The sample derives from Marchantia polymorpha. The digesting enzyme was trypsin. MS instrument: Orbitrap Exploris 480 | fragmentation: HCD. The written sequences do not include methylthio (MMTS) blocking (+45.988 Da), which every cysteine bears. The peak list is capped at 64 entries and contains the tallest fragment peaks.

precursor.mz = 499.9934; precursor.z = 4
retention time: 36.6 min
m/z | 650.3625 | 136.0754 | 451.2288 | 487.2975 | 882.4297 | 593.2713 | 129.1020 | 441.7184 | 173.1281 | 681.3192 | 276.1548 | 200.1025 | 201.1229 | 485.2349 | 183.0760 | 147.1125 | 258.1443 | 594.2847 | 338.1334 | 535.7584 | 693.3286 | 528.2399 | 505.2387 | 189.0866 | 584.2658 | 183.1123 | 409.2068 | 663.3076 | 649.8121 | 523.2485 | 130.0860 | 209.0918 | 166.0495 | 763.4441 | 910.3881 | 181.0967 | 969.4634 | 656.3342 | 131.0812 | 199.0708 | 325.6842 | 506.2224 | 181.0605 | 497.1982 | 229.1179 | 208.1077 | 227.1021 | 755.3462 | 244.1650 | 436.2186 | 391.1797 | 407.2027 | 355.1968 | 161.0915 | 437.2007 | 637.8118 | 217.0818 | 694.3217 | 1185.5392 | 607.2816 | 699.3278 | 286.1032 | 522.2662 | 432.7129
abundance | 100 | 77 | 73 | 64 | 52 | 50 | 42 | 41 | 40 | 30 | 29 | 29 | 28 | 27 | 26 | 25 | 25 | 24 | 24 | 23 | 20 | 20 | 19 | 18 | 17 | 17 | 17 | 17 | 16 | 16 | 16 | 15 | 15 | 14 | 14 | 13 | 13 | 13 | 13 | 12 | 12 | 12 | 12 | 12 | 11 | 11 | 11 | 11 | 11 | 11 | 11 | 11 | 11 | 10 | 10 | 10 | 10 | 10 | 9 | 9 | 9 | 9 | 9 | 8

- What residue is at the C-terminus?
  Lysine, symbol K.

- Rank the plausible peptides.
  QPEVSASLDTSPEKHDEK, good, 90%

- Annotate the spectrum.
  y7 882.4297 | y10²⁺ 593.2713 | y1-H2O 129.1020 | y7²⁺ 441.7184 | int SL-CO 173.1281 | b7-H2O 681.3192 | y2 276.1548 | int SL 201.1229 | y8²⁺ 485.2349 | y1 147.1125 | y2-H2O 258.1443 | b6-H2O 594.2847 | b3-NH3 338.1334 | y9²⁺ 535.7584 | y12²⁺ 693.3286 | y4 528.2399 | int TS 189.0866 | y10-H2O²⁺ 584.2658 | int SL-H2O 183.1123 | y11²⁺ 649.8121 | b5-H2O 523.2485 | y1-NH3 130.0860 | b2-NH3 209.0918 | y8 969.4634 | y5 656.3342 | int DT-H2O 199.0708 | int EV 229.1179 | b2-H2O 208.1077 | int PE 227.1021 | b4-H2O 436.2186 | y3 391.1797 | int PEK 355.1968 | int TS-CO 161.0915 | b4-NH3 437.2007 | int DT 217.0818 | y10 1185.5392 | int PEKHD 607.2816 | b7 699.3278 | y7-H2O²⁺ 432.7129